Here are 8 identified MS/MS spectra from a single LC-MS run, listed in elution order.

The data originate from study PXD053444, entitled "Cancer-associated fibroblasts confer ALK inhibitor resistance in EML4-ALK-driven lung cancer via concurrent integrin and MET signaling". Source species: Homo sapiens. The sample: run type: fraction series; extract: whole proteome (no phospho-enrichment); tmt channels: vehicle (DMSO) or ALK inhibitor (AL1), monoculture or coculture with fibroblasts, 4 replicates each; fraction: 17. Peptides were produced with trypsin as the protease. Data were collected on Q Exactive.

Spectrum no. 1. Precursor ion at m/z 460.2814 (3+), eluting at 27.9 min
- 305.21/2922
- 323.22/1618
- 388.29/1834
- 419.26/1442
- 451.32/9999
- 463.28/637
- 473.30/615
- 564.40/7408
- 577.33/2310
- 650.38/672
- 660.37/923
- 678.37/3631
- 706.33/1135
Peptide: [TMTpro]-TGNTHLK[TMTpro], high
Theoretical neutral mass: 1377.8225 Da
Species: Homo sapiens
Matched peaks:
- 451.32: y1
- 564.40: y2
- 463.28: b2
- 577.33: b3
- 678.37: b4
- 660.37: b4-H2O
- 650.38: a4
- 305.21: tag ion

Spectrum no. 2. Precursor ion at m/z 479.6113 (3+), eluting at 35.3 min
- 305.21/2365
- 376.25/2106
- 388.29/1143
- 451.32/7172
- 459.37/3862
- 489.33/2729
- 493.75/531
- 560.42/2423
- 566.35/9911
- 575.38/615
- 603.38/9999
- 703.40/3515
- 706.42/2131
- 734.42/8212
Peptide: [TMTpro]-ALNMHDK[TMTpro], high
Theoretical neutral mass: 1435.8103 Da
Species: Homo sapiens
Matched peaks:
- 451.32: y1
- 566.35: y2
- 703.40: y3
- 376.25: b1
- 489.33: b2
- 603.38: b3
- 734.42: b4
- 493.75: b6^2+
- 575.38: a3
- 706.42: a4
- 305.21: tag ion

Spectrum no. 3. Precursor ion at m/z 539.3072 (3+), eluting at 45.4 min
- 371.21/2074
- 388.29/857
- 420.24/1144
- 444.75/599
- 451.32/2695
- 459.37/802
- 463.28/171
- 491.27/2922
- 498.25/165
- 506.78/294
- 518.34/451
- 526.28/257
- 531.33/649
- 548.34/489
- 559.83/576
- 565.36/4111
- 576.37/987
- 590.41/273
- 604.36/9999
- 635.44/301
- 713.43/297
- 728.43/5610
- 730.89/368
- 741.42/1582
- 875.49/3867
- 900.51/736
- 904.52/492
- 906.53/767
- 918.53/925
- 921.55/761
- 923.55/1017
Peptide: [TMTpro]-DAIHFYNK[TMTpro], high
Theoretical neutral mass: 1614.9015 Da
Species: Homo sapiens
Matched peaks:
- 451.32: y1
- 565.36: y2
- 728.43: y3
- 875.49: y4
- 506.78: y5^2+
- 420.24: b1
- 491.27: b2
- 604.36: b3
- 741.42: b4
- 371.21: b4^2+
- 444.75: b5^2+
- 526.28: b6^2+
- 548.34: y2-NH3
- 463.28: a2
- 576.37: a3
- 713.43: a4

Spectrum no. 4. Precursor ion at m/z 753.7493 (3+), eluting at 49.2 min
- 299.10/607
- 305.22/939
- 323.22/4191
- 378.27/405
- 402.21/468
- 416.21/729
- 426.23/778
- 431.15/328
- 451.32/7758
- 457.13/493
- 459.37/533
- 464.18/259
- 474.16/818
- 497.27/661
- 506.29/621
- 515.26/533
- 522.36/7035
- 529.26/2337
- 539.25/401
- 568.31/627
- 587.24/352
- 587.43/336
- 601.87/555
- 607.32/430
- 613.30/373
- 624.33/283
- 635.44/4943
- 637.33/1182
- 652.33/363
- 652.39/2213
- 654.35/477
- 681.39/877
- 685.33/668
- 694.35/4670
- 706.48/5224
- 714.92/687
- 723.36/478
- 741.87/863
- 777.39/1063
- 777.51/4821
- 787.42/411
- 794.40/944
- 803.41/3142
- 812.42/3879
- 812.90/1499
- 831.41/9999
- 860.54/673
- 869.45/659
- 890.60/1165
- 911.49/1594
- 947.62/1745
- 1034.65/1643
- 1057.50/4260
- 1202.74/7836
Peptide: [TMTpro]-SNMGHPEPASGLAALAK[TMTpro], high
Theoretical neutral mass: 2258.2338 Da
Species: Homo sapiens
Matched peaks:
- 451.32: y1
- 522.36: y2
- 635.44: y3
- 706.48: y4
- 777.51: y5
- 890.60: y6
- 947.62: y7
- 1034.65: y8
- 1202.74: y10
- 601.87: y10^2+
- 714.92: y12^2+
- 506.29: b2
- 637.33: b3
- 694.35: b4
- 831.41: b5
- 416.21: b5^2+
- 1057.50: b7
- 529.26: b7^2+
- 613.30: b9^2+
- 685.33: b11^2+
- 741.87: b12^2+
- 777.39: b13^2+
- 812.90: b14^2+
- 869.45: b15^2+
- 803.41: a5
- 426.23: internal PASGL
- 497.27: internal PASGLA
- 539.25: internal PEPASG
- 305.22: tag ion

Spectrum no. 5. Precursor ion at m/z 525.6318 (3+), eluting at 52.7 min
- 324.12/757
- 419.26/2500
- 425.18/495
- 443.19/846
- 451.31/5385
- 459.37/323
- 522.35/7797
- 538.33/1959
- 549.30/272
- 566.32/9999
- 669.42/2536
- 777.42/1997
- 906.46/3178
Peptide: [TMTpro]-NFPNEFAK[TMTpro], high
Theoretical neutral mass: 1573.8750 Da
Species: Homo sapiens
Matched peaks:
- 451.31: y1
- 522.35: y2
- 669.42: y3
- 419.26: b1
- 566.32: b2
- 777.42: b4
- 906.46: b5
- 549.30: b2-NH3
- 538.33: a2

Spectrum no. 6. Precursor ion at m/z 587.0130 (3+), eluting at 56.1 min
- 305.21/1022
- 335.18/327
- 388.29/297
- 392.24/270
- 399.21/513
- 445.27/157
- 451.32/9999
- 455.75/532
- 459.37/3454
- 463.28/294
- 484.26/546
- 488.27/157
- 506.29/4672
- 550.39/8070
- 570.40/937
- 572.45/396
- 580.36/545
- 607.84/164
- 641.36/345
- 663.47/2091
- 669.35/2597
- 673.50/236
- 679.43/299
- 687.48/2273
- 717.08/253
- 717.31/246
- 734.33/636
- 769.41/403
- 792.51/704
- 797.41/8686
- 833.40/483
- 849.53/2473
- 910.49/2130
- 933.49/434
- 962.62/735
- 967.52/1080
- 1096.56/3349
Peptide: [TMTpro]-SNYQLGELVK[TMTpro], high
Theoretical neutral mass: 1758.0173 Da
Species: Homo sapiens
Matched peaks:
- 451.32: y1
- 550.39: y2
- 663.47: y3
- 792.51: y4
- 849.53: y5
- 962.62: y6
- 392.24: b1
- 506.29: b2
- 669.35: b3
- 797.41: b4
- 910.49: b5
- 967.52: b6
- 1096.56: b7
- 488.27: b2-H2O
- 641.36: a3
- 769.41: a4
- 305.21: tag ion

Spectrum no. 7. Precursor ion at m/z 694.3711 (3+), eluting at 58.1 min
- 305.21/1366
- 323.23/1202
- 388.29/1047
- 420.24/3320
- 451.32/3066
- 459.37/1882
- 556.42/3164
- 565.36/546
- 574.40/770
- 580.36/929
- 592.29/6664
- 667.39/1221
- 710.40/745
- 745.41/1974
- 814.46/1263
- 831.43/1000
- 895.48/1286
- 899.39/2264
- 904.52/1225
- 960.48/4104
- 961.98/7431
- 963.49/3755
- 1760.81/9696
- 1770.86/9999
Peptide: [TMTpro]-DGDFC[Carbamidomethyl]IRVFSEK[TMTpro], high
Theoretical neutral mass: 2080.0909 Da
Species: Homo sapiens
Matched peaks:
- 451.32: y1
- 580.36: y2
- 667.39: y3
- 814.46: y4
- 745.41: y9^2+
- 831.43: y11^2+
- 420.24: b1
- 592.29: b3
- 899.39: b5

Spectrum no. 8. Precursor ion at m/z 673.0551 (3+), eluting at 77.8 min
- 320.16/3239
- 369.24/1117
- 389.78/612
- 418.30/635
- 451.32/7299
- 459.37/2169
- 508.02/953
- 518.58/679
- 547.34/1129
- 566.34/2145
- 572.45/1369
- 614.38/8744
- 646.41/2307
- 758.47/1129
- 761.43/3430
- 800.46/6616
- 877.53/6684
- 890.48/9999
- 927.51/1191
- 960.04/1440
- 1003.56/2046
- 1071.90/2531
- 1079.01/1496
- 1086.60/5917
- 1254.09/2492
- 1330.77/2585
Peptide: [TMTpro]-LEVDEITLWYK[TMTpro], high
Theoretical neutral mass: 2016.1429 Da
Species: Homo sapiens
Matched peaks:
- 451.32: y1
- 614.38: y2
- 800.46: y3
- 418.30: b1
- 547.34: b2
- 646.41: b3
- 761.43: b4
- 890.48: b5
- 1003.56: b6
- 1086.60: b7-H2O